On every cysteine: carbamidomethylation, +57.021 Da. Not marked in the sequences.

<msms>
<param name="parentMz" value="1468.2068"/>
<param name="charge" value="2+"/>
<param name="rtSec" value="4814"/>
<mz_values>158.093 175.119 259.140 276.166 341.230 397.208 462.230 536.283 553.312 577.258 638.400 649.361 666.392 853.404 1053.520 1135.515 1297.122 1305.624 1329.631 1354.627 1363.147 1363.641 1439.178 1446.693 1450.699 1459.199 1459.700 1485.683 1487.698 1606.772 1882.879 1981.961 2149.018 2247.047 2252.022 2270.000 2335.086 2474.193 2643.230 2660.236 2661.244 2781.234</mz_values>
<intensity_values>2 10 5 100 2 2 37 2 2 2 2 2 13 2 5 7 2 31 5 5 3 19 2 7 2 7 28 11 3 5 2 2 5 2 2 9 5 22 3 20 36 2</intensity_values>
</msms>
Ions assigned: y1+ +R (175.119) | y2+ +T (276.166) | y4+ +AD (462.230) | y5+ +D (577.258) | y7+ +YL (853.404) | y9+ +VT (1053.520) | y11+ +FE (1329.631) | y21+ (2270.000) | y21++ (1135.515) | y24++ +ALR (1305.624) | y25++ +D (1363.147) | b4+ (397.208) | b6+ +LR (666.392) | b16+ (1606.772) | b18+ +FE (1882.879) | b19+ +V (1981.961) | b23+ (2474.193) | b25+ +AD (2660.236) | y1-NH3+ (158.093) | y2-NH3+ (259.140) | y21-H2O+ (2252.022) | y24-NH3++ (1297.122) | y25-NH3++ (1354.627) | b6-NH3+ (649.361) | b25-NH3+ (2643.230) | a6+ (638.400) | precursor-H2O++ (1459.199) | precursor-NH3++ (1459.700) | internal ALR (341.230) | internal PDALR (553.312) | b25+ 13C (2661.244)
Candidate: IPDALRPPSNNTGSGEFEVTYLDADTR, probability 90%
Theoretical neutral mass: 2934.3995 Da; Precursor error: -0.2 ppm; Bonds covered: 12 of 26; Protein: Plastid lipid-associated protein/fibrillin conserved domain-containing protein (KK1_007370, A0A151U5T9); Observed mass: 2934.399 Da

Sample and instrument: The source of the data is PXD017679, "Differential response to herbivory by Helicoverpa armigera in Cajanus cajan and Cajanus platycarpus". The biological source of the sample is Cajanus cajan. Digestion protease: trypsin. Data were collected on Q Exactive HF.